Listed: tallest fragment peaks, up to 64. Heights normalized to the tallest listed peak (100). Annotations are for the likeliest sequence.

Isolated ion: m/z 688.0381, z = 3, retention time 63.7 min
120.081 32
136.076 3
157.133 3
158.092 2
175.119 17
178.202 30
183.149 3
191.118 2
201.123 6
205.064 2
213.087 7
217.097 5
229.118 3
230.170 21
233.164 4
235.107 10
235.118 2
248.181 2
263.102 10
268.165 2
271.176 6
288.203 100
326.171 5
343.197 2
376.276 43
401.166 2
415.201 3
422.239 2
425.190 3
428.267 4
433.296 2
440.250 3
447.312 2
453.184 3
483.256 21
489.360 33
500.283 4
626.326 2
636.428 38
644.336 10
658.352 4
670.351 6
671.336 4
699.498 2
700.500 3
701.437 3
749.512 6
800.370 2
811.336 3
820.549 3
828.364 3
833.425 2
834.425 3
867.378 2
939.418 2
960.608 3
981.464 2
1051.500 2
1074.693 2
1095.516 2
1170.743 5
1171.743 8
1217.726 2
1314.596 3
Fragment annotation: 376.276 = y1+; 489.360 = y2+; 636.428 = y3+; 749.512 = y4+; 820.549 = y5+; 263.102 = b2+; 828.364 = b7+; 1095.516 = b10+; 960.608 = y7-CH4SO+; 1170.743 = y9-CH4SO+; 1217.726 = y9-NH3+; 811.336 = b7-NH3+; 235.107 = a2+; 800.370 = a7+; 268.165 = internal PLG; 415.201 = internal PLGM[Oxidation]; 453.184 = internal SNNH; 120.081 = imm F; 230.170 = tag ion; 1171.743 = y9-CH4SO+ isotope
Match: FDLSNNHPLGM[Oxidation]AIFLK[TMT6plex] (0.99)
Intensity explained: 44%; Backbone bonds with an ion: 8 of 15; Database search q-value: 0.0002; Source protein: Fatty acid synthase (Fasn, P19096); Location: 1765-1780; Protein's organism: Mus musculus; Residues whose order the peaks leave open: F1-D2, L3-H7, P8-G10

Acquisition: The sample comes from Mus musculus. Sample details: run type: fraction series; material: liver; genotype: Hlcs floxed; time: 24 h fasted; tmt mix: eGFP-injected control and iCre-injected Hlcs liver knockout; fraction: 11. The enzyme used for digestion was trypsin. The spectra come from Orbitrap Fusion Lumos, and fragmentation was by HCD.